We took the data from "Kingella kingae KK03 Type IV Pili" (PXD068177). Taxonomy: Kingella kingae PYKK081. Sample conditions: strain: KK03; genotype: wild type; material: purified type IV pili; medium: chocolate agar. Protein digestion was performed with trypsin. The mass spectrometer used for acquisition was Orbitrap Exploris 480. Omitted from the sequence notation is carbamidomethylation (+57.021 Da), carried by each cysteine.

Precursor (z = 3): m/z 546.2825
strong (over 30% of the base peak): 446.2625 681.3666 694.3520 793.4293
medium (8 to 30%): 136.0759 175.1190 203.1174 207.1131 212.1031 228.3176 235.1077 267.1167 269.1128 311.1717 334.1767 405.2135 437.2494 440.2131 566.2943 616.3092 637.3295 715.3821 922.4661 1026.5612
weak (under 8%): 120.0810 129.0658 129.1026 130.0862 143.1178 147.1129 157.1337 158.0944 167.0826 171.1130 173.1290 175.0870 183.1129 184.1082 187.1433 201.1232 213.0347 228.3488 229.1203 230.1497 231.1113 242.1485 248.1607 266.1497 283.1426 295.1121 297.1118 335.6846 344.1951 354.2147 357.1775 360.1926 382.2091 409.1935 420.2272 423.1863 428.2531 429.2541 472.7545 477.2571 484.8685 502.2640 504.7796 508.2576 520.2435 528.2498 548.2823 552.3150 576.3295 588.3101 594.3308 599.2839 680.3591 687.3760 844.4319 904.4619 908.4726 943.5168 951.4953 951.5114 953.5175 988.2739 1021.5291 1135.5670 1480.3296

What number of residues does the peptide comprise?
It has 15 residues.

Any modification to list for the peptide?
The answer is no.

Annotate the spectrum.
129.0658 internal-GA
136.0759 imm Y
143.1178 internal-AV-CO
158.0944 y1-NH3
171.1130 internal-AV
175.1190 y1
184.1082 internal-PN-CO
201.1232 internal-VE-CO
207.1131 a2
212.1031 internal-PN
229.1203 internal-VE
235.1077 b2
242.1485 internal-AVA
283.1426 internal-APN
311.1717 internal-PNV
334.1767 b3
357.1775 internal-EVGA
382.2091 internal-VAPN
405.2135 b4
420.2272 y3-NH3
437.2494 y3
440.2131 internal-PNVE
502.2640 b5
548.2823 y4-H2O
566.2943 y4
588.3101 a6
599.2839 b6-NH3
616.3092 b6
637.3295 y5
694.3520 y6
715.3821 b7
793.4293 y7
844.4319 b8
904.4619 y8-H2O
922.4661 y8
1021.5291 y9
1135.5670 y10

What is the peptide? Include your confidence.
YAVAPNVEVGAEYVR
Match confidence: very high, 99%

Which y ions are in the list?
y1, y3, y4, y5, y6, y7, y8, y9 and y10.

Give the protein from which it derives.
Opacity protein and related surface antigens (NCTC10529_00437, A0AAX2J1R3), residues 144 to 158.

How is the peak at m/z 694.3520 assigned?
m/z 694.3520: y6, the last 6 residues (GAEYVR), charge 1+.

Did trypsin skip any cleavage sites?
Missed sites: 0.